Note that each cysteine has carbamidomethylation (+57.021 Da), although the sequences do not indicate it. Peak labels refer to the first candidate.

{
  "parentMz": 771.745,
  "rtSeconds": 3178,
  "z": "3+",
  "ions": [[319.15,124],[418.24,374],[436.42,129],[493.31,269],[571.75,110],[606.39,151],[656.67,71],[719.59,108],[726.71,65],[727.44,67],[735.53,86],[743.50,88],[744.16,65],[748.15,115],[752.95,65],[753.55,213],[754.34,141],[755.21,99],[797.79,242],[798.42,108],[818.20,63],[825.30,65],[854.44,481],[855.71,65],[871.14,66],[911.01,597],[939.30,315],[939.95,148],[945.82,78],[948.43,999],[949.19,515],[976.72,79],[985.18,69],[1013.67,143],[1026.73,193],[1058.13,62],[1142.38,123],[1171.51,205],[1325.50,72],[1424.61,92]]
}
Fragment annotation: 493.31 = y4 | 606.39 = y5 | 719.59 = y6 | 571.75 = y11++ | 743.50 = y14++ | 948.43 = y18++ | 1026.73 = y20++ | 319.15 = b3 | 418.24 = b4 | 727.44 = b7 | 1171.51 = b11 | 1325.50 = b13 | 1424.61 = b14 | 797.79 = b16++ | 854.44 = b17++ | 911.01 = b18++ | 939.30 = b19++ | 436.42 = y3 or y8-H2O++
Peptide matches:
1. NFGVPLVTDDIPGVAVIIGECK | confident, 99%
Molecular formula: C104H169N25O32S
Backbone bonds with an ion: 12 of 21
From protein: CO-methylating acetyl-CoA synthase (cdhC, A0A5D0WUM4)
Protein's organism: Acetobacterium wieringae
Measured neutral mass: 2312.213 Da
Order taken from the database: N1-F2, P5-V7, D9-I11, P12-G13, A15-V16, E20-K22

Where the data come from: Organisms in this study: Acetobacterium wieringae and Anaerotignum neopropionicum DSM 3847. Recorded for this sample: strain: Acetobacterium wieringae strain JM + Anaerotignum neopropionicum DSM 3847; material: cell pellet; treatment: carbon monoxide with 20 mM acetate; medium: basal medium with 1 mM formate, 0.1 g/L yeast extract, 20 mM acetate, CO/N2/CO2 (50:30:20) headspace; time: day 4; extract: SDS lysate, in-gel trypsin digest; fraction: gel slice 1. The proteins had been digested by trypsin. The measurements used LTQ Orbitrap as the mass spectrometer and CID for fragmentation. Expect fragment mass errors of up to 0.5 m/z.